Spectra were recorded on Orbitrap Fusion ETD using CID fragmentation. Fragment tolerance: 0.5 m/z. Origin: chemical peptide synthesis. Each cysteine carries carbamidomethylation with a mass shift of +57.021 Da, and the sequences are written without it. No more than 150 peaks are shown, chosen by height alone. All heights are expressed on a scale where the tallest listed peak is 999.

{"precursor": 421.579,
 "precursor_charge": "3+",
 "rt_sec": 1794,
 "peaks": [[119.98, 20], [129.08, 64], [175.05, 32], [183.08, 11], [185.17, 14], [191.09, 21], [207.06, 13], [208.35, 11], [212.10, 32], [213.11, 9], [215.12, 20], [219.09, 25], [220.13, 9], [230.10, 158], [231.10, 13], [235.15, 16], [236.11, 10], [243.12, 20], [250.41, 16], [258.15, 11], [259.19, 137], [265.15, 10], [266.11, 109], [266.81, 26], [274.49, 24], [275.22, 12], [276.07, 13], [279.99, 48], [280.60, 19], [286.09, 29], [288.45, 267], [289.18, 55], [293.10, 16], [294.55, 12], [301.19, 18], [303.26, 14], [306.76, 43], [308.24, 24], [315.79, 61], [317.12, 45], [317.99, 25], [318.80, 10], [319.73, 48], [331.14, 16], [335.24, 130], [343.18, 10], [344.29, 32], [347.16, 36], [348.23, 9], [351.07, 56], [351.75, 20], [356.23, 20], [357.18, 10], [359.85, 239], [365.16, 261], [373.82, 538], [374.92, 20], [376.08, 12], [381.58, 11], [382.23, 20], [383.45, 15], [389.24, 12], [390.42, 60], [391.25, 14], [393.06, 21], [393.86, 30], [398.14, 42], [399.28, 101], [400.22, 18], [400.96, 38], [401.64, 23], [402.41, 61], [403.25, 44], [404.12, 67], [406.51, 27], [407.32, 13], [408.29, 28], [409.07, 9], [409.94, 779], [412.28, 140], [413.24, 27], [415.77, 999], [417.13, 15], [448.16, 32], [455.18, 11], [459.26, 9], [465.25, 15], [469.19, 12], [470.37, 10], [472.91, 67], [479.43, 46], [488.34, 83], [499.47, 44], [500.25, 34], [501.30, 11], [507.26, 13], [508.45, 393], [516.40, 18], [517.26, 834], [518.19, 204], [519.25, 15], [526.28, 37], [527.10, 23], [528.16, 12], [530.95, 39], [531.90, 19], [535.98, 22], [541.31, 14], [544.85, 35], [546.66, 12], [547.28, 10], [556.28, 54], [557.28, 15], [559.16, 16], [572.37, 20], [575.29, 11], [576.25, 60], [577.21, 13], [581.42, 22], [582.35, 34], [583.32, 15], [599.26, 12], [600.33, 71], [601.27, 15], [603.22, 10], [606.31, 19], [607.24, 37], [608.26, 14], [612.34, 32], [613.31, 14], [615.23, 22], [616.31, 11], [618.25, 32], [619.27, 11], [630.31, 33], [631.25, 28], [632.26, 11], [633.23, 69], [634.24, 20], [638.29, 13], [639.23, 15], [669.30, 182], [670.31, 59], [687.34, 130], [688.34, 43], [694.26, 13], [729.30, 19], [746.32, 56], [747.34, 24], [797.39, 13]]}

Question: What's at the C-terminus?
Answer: The residue is arginine (R).

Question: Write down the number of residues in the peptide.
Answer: 11 amino acid residues.

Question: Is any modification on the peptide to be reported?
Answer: The answer is no.

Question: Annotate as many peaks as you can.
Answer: y1+ +R at 175.05 | y4+ +TQL at 517.26 | y4++ at 259.19 | y5+ +L at 630.31 | y6+ +G at 687.34 | b2+ +TK at 230.10 | b4+ +AF at 448.16 | b5+ +Q at 576.25 | b5++ at 288.45 | b6+ +G at 633.23 | b7+ +L at 746.32 | b7++ at 373.82 | b9++ +TQ at 488.34 | y6-H2O+ at 669.30 | y6-H2O++ at 335.24 | y9-H2O++ at 508.45 | b2-H2O+ at 212.10 | b7-NH3++ or b7-H2O++ at 365.16 | y7-H2O++ or y3-NH3+ at 399.28 | precursor-H2O+++ at 415.77 | immonium F at 119.98 | y4+ isotope at 518.19 | b5+ isotope at 577.21 | b6+ isotope at 634.24 | y6+ isotope at 688.34 | b7+ isotope at 747.34

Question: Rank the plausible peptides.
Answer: TKAFQGLTQLR (99%)

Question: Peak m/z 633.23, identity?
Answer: The signal at m/z 633.23 corresponds to b6+, namely the first 6 residues (TKAFQG), charge 1+.

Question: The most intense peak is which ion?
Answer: m/z 415.77 is labelled precursor-H2O+++, which refers to the whole peptide after loss of water.

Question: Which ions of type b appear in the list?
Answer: b2, b4, b5, b6, b7 and b9.